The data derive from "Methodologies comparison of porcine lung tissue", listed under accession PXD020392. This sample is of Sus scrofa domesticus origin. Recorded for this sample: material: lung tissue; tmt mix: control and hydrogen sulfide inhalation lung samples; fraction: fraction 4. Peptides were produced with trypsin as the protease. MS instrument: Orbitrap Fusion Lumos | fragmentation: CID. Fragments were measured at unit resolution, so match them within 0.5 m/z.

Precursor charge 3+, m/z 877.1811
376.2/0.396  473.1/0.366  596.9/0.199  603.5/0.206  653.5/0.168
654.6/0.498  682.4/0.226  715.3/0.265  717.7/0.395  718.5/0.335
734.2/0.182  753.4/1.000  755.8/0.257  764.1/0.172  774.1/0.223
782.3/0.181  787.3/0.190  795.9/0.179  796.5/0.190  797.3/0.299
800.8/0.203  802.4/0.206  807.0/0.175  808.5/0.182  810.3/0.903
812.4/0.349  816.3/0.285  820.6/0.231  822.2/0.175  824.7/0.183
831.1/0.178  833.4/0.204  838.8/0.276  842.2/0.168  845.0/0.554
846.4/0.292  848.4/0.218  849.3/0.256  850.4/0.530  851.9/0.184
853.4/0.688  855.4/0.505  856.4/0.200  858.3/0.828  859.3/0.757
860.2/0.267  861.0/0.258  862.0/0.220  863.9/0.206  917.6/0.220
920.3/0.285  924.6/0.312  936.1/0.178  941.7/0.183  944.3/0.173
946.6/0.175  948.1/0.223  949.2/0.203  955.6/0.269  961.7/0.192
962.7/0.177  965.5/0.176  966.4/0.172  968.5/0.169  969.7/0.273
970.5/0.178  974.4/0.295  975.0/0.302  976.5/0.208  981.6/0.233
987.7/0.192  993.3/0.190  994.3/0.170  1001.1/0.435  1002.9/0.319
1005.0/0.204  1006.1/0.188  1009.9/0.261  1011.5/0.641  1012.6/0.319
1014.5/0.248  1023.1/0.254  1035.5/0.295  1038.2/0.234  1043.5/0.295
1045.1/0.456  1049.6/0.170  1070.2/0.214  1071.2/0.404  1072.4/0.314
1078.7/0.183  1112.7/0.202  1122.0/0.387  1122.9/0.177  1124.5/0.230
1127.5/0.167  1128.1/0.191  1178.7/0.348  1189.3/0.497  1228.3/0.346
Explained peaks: 753.4 [b9^2+], 810.3 [b10^2+], 853.4 [b11^2+], 1011.5 [y9], 1122.0 [b16^2+], 1178.7 [b17^2+], 1228.3 [b18^2+], 1012.6 [y9 M+1], 924.6 [y8], 975.0 [b13^2+], 1023.1 [b14^2+], 682.4 [y6], 917.6 [b12^2+], 596.9 [b6^2+], 796.5 [y7], 653.5 [b7^2+]
Hits:
* [+229.1629]-K[+229.1629]FESEILEAISQNPVVIVR (confidence 99%)
PTMs: a TMT 6/10/11-plex tag on the N-terminus and a TMT 6/10/11-plex tag on K1; Molecular formula: C114[13C]8H203N27[15N]2O34; Precursor mass error: -1.6 ppm; Bond coverage: 11 of 18; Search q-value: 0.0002